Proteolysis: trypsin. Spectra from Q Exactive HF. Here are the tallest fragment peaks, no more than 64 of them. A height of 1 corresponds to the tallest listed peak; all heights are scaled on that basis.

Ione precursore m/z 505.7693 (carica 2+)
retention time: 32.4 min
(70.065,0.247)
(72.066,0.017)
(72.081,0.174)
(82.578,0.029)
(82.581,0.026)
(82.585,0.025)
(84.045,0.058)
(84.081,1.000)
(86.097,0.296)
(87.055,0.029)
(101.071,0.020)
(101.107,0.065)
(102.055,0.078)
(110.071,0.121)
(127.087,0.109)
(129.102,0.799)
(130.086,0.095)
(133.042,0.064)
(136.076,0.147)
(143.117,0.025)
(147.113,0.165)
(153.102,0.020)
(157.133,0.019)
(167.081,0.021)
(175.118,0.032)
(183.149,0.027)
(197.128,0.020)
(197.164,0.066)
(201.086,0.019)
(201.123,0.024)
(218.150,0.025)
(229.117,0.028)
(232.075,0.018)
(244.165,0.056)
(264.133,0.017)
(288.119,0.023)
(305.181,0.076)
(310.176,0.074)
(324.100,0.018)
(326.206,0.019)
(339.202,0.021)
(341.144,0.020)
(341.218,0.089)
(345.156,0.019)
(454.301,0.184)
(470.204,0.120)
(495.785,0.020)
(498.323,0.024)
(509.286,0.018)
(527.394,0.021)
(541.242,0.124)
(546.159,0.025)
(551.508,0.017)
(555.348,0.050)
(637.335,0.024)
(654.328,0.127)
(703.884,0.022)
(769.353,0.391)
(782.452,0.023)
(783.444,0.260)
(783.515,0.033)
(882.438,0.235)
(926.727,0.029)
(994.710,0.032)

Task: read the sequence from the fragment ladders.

The neutral mass of the precursor (m/z 505.7693, 2+) is 1009.524 Da.

Reading the y ions from the C-terminus, with water plus a proton (19.018) as the start:
y1 147.113: +128.095 = K
y2 310.176: +163.063 = Y
y3 470.204: +160.028 = C(+57.02)
y4 541.242: +71.038 = A
y5 654.328: +113.086 = L/I
y6 769.353: +115.025 = D
y7 882.438: +113.085 = L/I
What remains between the final y ion and the whole peptide (MH+)? 128.09 = K

Matched peptide: KLDIAC[Carbamidomethyl]YK. Calculated mass: 1009.527 Da. Caveat: nothing in these steps tells L from I.

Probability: 0.99
Marked peaks: 84.081: K-NH3 immonium | 129.102: y1-H2O | 769.353: y6 | 86.097: L/I immonium | 882.438: y7 | 147.113: y1 | 136.076: Y immonium | 654.328: y5 | 541.242: y4 | 470.204: y3 | 130.086: y1-NH3 | 310.176: y2 | 101.107: a1 | 133.042: C(cam) immonium | 339.202: b3-H2O | 345.156: int(IAC[Carbamidomethyl])